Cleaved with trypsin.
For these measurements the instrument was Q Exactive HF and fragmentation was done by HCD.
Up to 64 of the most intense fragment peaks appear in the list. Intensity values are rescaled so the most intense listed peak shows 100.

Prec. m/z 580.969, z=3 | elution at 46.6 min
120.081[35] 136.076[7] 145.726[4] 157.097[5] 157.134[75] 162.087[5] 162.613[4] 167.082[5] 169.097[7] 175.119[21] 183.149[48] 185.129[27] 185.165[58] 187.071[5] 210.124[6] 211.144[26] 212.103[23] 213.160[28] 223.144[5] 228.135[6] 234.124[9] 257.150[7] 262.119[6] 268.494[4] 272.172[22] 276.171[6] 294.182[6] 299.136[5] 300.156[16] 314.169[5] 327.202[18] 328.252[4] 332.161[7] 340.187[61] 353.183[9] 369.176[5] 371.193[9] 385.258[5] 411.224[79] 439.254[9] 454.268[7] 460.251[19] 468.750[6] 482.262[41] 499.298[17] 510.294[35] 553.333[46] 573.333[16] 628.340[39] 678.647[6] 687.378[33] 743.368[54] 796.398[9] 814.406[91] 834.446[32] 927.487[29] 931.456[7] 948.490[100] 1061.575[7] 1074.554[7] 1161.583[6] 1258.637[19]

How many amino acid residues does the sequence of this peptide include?
It contains 16 residues.

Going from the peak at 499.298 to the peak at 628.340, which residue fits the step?
Gap: 129.042 | Match: glutamate (E) | Residue mass: 129.043

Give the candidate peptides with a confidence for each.
AISPNPSFIADENLPR
Probability: 0.99
Alternative assignments: -

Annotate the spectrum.
y(1) = 175.119; y(2) = 272.172; y(3) = 385.258; y(4) = 499.298; y(5) = 628.340; y(6) = 743.368; y(9) = 1074.554; y(10) = 1161.583; y(11) = 1258.637; b(2) = 185.129; b(8) = 814.406; b(9) = 927.487; b(8)-H2O = 796.398; a(2) = 157.134; internal SPN = 299.136; internal IAD = 300.156; internal PSF = 332.161; Imm-F = 120.081
Likely also present: VLNFNLGVER (2+, m/z 580.82): b(2) = 213.160; b(3) = 327.202; y(4) = 460.251; y(5) = 573.333; y(6) = 687.378; y(7) = 834.446; y(8) = 948.490; y(9) = 1061.575